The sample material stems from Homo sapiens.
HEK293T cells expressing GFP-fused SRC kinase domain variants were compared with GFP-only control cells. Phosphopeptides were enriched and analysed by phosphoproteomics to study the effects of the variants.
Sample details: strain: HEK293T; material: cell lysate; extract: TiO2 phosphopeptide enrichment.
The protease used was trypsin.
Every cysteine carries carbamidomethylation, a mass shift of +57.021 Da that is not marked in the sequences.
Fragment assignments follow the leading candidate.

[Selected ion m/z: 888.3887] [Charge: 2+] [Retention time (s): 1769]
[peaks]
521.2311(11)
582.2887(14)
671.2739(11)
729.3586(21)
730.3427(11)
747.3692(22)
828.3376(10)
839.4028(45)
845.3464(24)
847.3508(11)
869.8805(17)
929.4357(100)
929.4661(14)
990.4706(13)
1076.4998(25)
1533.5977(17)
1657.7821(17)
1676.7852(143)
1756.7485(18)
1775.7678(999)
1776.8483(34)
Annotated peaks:
- y8, 990.4706
- b5, 671.2739
- precursor-98^2+, 839.4028
- precursor, 1775.7678
Call: LKFS[Phospho]DDEEEEEVVK, probability 60%
Neutral mass: 1774.763 Da